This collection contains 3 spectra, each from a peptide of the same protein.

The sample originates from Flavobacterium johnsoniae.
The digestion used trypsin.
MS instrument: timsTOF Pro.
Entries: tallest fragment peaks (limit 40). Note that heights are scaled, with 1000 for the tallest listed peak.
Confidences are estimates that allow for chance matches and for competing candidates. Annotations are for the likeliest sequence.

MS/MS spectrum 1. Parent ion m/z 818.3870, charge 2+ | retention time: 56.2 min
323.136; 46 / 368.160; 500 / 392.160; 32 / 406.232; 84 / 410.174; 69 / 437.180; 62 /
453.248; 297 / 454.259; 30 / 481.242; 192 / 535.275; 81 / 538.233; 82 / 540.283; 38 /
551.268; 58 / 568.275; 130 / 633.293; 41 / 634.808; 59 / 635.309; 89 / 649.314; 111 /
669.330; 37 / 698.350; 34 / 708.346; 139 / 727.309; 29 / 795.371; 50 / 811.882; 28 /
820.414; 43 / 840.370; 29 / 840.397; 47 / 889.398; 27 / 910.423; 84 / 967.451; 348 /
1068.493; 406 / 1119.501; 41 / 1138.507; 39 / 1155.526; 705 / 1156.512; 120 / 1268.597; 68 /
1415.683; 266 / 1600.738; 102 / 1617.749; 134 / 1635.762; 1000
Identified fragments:
mz,ion
406.232,y4
535.275,y5
649.314,y6
910.423,y8
967.451,y9
1068.493,y10
1155.526,y11
1268.597,y12
634.808,y12++
1415.683,y13
708.346,y13++
368.160,b3
481.242,b4
568.275,b5
669.330,b6
840.397,b8
1138.507,y11-NH3
453.248,a4
540.283,a5
1635.762,precursor
635.309,y12++ 13C
Candidate: YGFISTGNFNESTAK - 0.99

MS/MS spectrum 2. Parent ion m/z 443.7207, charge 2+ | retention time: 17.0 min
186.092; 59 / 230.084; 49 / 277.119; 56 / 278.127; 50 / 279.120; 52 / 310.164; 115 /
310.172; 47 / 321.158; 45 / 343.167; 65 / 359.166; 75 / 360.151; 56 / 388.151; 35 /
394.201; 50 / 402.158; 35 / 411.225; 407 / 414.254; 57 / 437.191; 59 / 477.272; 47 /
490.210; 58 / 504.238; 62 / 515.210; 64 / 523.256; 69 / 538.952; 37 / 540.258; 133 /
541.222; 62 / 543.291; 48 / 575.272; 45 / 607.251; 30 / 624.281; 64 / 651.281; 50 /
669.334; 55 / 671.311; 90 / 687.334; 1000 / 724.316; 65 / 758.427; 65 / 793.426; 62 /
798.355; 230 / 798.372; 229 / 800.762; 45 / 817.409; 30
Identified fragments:
mz,ion
310.172,y2
411.225,y3
540.258,y4
687.334,y5
394.201,y3-NH3
669.334,y5-H2O
798.372,y6-NH3
277.119,int(FE)
Candidate: AQFETYK - 0.98

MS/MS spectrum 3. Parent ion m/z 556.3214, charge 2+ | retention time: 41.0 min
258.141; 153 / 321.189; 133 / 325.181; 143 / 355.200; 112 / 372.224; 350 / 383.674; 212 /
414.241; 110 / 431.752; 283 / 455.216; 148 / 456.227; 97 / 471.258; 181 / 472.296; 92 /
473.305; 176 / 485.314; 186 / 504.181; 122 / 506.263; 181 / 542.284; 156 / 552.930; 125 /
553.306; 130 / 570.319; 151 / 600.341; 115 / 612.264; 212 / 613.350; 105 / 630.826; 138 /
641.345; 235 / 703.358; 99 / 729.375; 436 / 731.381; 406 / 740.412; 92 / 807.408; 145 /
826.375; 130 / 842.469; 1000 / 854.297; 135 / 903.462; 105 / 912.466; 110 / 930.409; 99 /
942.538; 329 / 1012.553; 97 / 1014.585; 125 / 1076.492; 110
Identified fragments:
mz,ion
372.224,y3
600.341,y5
729.375,y6
842.469,y7
1012.553,y9
641.345,b6
740.412,b7
258.141,y2-NH3
355.200,y3-NH3
613.350,a6
Candidate: VAVLEEVPQK - 0.99

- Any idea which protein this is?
  Polyphosphate kinase (ppk, A0A1M5IBI1).

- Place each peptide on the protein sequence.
  YGFISTGNFNESTAK (448-462), AQFETYK (669-675), VAVLEEVPQK (681-690).

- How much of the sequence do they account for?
  Covered: 32 of 692 residues = 5%.